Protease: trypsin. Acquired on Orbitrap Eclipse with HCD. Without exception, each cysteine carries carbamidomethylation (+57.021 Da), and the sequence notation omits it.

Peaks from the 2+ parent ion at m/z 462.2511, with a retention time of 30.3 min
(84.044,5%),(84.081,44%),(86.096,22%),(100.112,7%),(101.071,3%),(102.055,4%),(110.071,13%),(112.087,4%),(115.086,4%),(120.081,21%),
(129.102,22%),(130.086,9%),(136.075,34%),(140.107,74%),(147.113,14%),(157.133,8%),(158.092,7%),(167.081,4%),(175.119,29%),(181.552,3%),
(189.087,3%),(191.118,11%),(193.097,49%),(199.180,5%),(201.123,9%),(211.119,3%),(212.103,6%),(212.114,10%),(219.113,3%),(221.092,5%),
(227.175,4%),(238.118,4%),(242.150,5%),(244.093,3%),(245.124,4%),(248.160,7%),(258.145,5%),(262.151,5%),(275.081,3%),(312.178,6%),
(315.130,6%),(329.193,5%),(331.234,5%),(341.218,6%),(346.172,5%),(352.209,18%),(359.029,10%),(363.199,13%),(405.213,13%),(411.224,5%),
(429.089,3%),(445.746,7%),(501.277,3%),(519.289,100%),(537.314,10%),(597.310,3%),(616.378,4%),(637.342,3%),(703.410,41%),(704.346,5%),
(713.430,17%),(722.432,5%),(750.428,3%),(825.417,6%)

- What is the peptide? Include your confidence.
  1) GYK(+56.03)GVTSR - 0.90

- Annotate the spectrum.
  y5 = 519.289, a2 = 193.097, y6 = 703.410, Imm-Y = 136.075, y1 = 175.119, y6 2+ = 352.209, b3 = 405.213, y3 = 363.199, internal VT = 201.123, y1-NH3 = 158.092, internal K(+56.03)GV = 341.218, internal GVT = 258.145, b2 = 221.092, y2 = 262.151, internal K(+56.03)G = 242.150, y3-NH3 = 346.172, y2-NH3 = 245.124, Imm-R-NH3 = 112.087, y5-H2O = 501.277, internal TS = 189.087

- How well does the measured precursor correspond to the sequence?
  By calculation the m/z is 462.2509, which means an error of +0.5 ppm.

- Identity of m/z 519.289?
  Peak m/z 519.289 -> y5: the last 5 residues (GVTSR), charge 1+.